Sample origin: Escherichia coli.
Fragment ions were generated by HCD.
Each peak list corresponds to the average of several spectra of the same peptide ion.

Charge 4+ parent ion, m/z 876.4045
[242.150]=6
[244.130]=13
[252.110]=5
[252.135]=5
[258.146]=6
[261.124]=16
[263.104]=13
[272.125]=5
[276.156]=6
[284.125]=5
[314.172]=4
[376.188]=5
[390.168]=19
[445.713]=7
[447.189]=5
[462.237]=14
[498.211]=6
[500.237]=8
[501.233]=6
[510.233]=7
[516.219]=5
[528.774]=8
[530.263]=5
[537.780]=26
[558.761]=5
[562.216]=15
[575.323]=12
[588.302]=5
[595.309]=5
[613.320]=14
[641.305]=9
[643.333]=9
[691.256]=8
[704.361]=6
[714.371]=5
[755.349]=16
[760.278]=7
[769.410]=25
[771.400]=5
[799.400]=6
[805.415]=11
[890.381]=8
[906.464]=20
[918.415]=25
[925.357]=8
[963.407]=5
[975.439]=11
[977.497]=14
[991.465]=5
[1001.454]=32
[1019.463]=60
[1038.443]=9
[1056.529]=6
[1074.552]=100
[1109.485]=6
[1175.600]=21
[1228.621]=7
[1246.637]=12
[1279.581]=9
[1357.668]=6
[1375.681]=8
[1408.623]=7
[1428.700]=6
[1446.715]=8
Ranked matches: {"DFIQHNYTPYEGDESFLAEATPATTELWEK": 0.99}
PTMs: none
Calculated mass: 3501.5889 Da
Explained intensity: 81%
Bond coverage: 21 of 29
Peak identities: internal IQ (242.150), internal HN (252.110), y2-H2O (258.146), internal PY (261.124), b2 (263.104), internal AEA (272.125), y2 (276.156), internal LAE (314.172), b3 (376.188), internal PYE (390.168), internal PYEG (447.189), y3 (462.237), internal PATTE (500.237), b8-H2O++ (501.233), b8++ (510.233), internal HNYT (516.219), y9-H2O++ (528.774), internal TELW (530.263), y9++ (537.780), b9++ (558.761), internal PYEGD (562.216), y4 (575.323), y10++ (588.302), a5 (613.320), b5 (641.305), internal PYEGDE (691.256), y5 (704.361), b6 (755.349), y14-H2O++ (771.400), y6 (805.415), y7 (906.464), b7 (918.415), b16-H2O++ (963.407), y8 (977.497), a8 (991.465), b8-H2O (1001.454), b8 (1019.463), y9 (1074.552), y10 (1175.600), y11-H2O (1228.621), y11 (1246.637), b10 (1279.581), y12-H2O (1357.668), y12 (1375.681), b11 (1408.623), y13-H2O (1428.700), y13 (1446.715)